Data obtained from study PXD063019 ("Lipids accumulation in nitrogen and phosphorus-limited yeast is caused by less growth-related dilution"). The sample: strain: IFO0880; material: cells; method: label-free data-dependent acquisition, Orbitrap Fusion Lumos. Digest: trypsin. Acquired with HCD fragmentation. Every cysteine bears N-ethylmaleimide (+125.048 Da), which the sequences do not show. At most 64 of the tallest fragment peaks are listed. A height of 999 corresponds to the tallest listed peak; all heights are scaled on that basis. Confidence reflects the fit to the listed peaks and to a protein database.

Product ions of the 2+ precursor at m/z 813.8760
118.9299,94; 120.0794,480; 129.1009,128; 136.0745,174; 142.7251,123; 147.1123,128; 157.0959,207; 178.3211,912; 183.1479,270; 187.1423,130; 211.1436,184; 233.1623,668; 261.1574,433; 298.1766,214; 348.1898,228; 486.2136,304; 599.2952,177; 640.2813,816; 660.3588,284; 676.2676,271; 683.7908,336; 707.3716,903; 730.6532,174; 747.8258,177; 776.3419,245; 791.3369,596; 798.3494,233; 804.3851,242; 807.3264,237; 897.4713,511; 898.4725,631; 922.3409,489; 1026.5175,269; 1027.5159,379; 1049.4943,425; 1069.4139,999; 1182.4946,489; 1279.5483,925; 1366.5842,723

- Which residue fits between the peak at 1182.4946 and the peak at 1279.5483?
  The spacing comes out at 97.0537. That corresponds to proline (P), residue mass 97.0528.

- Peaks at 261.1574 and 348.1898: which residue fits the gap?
  The gap is 87.0324, which matches serine (S), residue mass 87.0320.

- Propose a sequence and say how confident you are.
  FISPLFDSSCTER, confident, 99%

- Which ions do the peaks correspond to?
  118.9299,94 ?; 120.0794,480 Imm-F; 129.1009,128 ?; 136.0745,174 ?; 142.7251,123 ?; 147.1123,128 ?; 157.0959,207 ?; 178.3211,912 ?; 183.1479,270 int PL-CO; 187.1423,130 ?; 211.1436,184 int PL; 233.1623,668 a_2; 261.1574,433 b_2; 298.1766,214 ?; 348.1898,228 b_3; 486.2136,304 ?; 599.2952,177 ?; 640.2813,816 y_10²⁺; 660.3588,284 ?; 676.2676,271 ?; 683.7908,336 y_11²⁺; 707.3716,903 ?; 730.6532,174 ?; 747.8258,177 ?; 776.3419,245 ?; 791.3369,596 ?; 798.3494,233 ?; 804.3851,242 ?; 807.3264,237 y_6; 897.4713,511 ?; 898.4725,631 ?; 922.3409,489 y_7; 1026.5175,269 ?; 1027.5159,379 ?; 1049.4943,425 ?; 1069.4139,999 y_8; 1182.4946,489 y_9; 1279.5483,925 y_10; 1366.5842,723 y_11

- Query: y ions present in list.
  y6, y7, y8, y9, y10 and y11.

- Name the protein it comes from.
  BY PROTMAP: gi|472587935|gb|EMS25431.1| a-pheromone processing metallopeptidase ste23 [Rhodosporidium toruloides NP11] gi|647401563|emb|CDR47887.1| RHTO0S15e03290g1_1 [Rhodosporidium toruloides] (FGENESH: predicted gene_7.401, A0A0K3CI19, Rhodotorula toruloides), residues 225 to 237; it is shared, with other genes numbering 1.

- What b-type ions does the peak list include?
  b2 and b3.